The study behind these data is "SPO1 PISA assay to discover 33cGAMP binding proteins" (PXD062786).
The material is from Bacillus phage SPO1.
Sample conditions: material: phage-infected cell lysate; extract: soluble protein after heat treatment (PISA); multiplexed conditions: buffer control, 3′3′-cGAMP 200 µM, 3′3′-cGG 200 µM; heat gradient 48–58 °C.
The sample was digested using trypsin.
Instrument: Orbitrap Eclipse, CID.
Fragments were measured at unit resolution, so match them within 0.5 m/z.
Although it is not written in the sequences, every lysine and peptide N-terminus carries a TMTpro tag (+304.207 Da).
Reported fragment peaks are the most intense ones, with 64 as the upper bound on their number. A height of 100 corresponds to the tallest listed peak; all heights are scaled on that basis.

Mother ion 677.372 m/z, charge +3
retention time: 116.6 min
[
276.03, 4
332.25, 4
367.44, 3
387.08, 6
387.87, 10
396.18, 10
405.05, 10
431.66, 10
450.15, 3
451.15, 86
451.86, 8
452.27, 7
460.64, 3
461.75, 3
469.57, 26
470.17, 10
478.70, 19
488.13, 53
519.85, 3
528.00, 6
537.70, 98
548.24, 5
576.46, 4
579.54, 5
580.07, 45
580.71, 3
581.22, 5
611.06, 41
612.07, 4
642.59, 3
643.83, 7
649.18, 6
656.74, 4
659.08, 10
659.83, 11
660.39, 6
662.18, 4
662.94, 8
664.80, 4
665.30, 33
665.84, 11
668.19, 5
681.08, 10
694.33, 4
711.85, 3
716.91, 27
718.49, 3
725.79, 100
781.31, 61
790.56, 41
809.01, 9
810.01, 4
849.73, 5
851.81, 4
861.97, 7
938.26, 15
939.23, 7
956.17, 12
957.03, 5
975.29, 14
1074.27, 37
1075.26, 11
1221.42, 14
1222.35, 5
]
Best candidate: NEADQLVFQTEK 99%
Modified residues: only the fixed ones
Chemical formula: C77[13C]14H146N18[15N]4O29
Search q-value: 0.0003
Fragment ions:
405.05 → y4++
431.66 → b5++
451.15 → y1
478.70 → y5++
488.13 → b6++
528.00 → y6++
537.70 → b7++
548.24 → b2
580.07 → y2
611.06 → b8++
681.08 → y3
725.79 → b10++
781.31 → b11-H2O++
790.56 → b11++
809.01 → y4
810.01 → y4 M+1
938.26 → y5-H2O
939.23 → y5-H2O M+1
956.17 → y5
957.03 → y5 M+1
975.29 → b6
1074.27 → b7
1075.26 → b7 M+1
1221.42 → b8
1222.35 → b8 M+1